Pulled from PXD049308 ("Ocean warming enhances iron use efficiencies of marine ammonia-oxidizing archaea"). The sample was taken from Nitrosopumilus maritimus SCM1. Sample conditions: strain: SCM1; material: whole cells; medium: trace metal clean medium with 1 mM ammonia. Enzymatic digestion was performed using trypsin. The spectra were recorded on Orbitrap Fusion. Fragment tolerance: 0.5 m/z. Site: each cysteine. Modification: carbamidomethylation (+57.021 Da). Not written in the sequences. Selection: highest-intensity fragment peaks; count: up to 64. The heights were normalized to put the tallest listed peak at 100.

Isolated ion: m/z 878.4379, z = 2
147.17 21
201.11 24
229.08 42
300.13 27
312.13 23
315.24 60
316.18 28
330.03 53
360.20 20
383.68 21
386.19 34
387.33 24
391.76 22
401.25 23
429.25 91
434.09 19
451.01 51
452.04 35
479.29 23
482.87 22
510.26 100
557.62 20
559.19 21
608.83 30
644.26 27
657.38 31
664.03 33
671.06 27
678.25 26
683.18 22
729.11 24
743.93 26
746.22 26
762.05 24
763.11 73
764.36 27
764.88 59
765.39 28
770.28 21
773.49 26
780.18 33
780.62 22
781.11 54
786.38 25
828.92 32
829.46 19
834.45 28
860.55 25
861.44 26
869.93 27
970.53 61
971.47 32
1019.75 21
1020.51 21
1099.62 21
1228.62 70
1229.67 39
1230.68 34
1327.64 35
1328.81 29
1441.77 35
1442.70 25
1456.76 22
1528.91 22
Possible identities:
* VEAEVEEPTKEEAPAK	0.99
PTMs: none
Chemical formula: C75H122N18O30
Error: +2.2 ppm
Explained intensity: 44%
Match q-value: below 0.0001
Protein: Large ribosomal subunit protein eL31 (rpl31e, A9A1I0)
Position in protein: 128-143
Neutral mass: 1754.861 Da
Explained peaks:
147.17 21 y1
201.11 24 a2 or y2-NH3
229.08 42 b2
300.13 27 b3
312.13 23 unassigned
315.24 60 y3
316.18 28 unassigned
330.03 53 unassigned
360.20 20 unassigned
383.68 21 unassigned
386.19 34 y4
387.33 24 unassigned
391.76 22 unassigned
401.25 23 a4
429.25 91 b4
434.09 19 unassigned
451.01 51 unassigned
452.04 35 unassigned
479.29 23 unassigned
482.87 22 unassigned
510.26 100 b5-H2O
557.62 20 unassigned
559.19 21 unassigned
608.83 30 unassigned
644.26 27 y6
657.38 31 b6
664.03 33 unassigned
671.06 27 unassigned
678.25 26 unassigned
683.18 22 unassigned
729.11 24 y13^2
743.93 26 unassigned
746.22 26 unassigned
762.05 24 unassigned
763.11 73 unassigned
764.36 27 unassigned
764.88 59 unassigned
765.39 28 unassigned
770.28 21 unassigned
773.49 26 unassigned
780.18 33 unassigned
780.62 22 unassigned
781.11 54 unassigned
786.38 25 b7
828.92 32 y15^2
829.46 19 unassigned
834.45 28 unassigned
860.55 25 unassigned
861.44 26 unassigned
869.93 27 unassigned
970.53 61 y9
971.47 32 y9 13C
1019.75 21 unassigned
1020.51 21 unassigned
1099.62 21 y10
1228.62 70 y11
1229.67 39 y11 13C
1230.68 34 unassigned
1327.64 35 y12
1328.81 29 y12 13C
1441.77 35 b13
1442.70 25 b13 13C
1456.76 22 y13
1528.91 22 unassigned